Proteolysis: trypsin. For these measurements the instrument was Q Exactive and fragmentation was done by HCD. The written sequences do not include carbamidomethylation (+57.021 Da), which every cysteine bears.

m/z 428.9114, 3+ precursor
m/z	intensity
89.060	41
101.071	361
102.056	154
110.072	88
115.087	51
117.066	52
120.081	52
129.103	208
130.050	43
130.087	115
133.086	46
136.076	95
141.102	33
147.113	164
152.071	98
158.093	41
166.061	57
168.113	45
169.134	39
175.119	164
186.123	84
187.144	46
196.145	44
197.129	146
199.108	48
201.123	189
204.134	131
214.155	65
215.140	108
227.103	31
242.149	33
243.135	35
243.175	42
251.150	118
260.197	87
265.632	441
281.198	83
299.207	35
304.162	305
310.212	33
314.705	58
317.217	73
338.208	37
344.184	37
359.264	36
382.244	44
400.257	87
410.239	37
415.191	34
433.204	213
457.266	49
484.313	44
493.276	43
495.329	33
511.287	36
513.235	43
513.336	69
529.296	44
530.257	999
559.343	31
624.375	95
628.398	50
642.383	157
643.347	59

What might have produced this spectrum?
GKLTIEIPEER (confidence 0.99)

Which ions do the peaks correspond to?
102.056 = Imm-E; 141.102 = b3-H2O²⁺; 158.093 = y1-NH3; 168.113 = b2-H2O; 175.119 = y1; 186.123 = b2; 187.144 = int. LT-CO; 197.129 = int. LT-H2O; 199.108 = int. PE-CO; 215.140 = int. LT; 227.103 = int. PE; 243.135 = int. IE; 265.632 = y4²⁺; 281.198 = b3-H2O; 299.207 = b3; 304.162 = y2; 344.184 = int. TIE; 382.244 = b4-H2O; 400.257 = b4; 415.191 = y3-H2O; 433.204 = y3; 457.266 = int. LTIE; 495.329 = b5-H2O; 513.235 = y4-NH3; 513.336 = b5; 530.257 = y4; 624.375 = b6-H2O; 642.383 = b6; 643.347 = y5